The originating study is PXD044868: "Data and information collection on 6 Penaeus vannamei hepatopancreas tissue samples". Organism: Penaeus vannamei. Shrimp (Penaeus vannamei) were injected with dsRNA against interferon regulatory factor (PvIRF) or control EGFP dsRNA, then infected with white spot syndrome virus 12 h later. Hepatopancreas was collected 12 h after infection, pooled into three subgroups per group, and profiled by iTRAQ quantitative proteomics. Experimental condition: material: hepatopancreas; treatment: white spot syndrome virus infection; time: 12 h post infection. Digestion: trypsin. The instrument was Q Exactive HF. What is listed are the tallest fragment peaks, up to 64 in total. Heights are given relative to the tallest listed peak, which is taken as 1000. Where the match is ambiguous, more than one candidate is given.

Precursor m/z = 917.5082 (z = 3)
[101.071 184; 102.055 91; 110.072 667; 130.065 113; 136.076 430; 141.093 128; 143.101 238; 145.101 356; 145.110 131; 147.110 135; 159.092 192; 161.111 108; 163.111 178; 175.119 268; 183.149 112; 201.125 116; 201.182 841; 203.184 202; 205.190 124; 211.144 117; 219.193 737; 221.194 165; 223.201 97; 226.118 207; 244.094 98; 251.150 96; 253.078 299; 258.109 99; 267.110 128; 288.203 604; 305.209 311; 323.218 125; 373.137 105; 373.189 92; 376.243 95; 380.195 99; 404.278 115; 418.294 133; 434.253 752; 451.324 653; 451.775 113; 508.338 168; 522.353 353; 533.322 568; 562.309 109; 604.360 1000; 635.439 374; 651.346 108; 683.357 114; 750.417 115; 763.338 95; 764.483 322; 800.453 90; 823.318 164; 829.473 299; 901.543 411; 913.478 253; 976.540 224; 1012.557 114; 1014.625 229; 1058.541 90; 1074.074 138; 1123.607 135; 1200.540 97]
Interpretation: (itraq8)-EVAPQFFQDEQIIHELAK(itraq8) [0.99]
Mods: an iTRAQ 8-plex tag on the N-terminus and an iTRAQ 8-plex tag on K18
Molecular formula: C112[13C]14H196N30[15N]2O36
Monoisotopic mass: 2749.4900 Da
Precursor mass error: +4.6 ppm
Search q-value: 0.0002
Precursor neutral mass: 2749.503 Da
Peak identities: b3 (604.36), b1 (434.25), imm. H (110.07), y1 (451.32), b2 (533.32), y5 (901.54), y3 (635.44), y2 (522.35), y4 (764.48), b5 (829.47), y6 (1014.63), b6 (976.54), internal PQ (226.12), imm. Q (101.07), y15++ (1074.07), b7 (1123.61), internal HE (267.11), y10++ (750.42), internal QDE (373.14), internal EQ (258.11), internal IHE (380.20), internal QD (244.09), internal IH (251.15), internal PQFFQD (763.34), internal PQF (373.19), imm. E (102.06), b15++ (1058.54)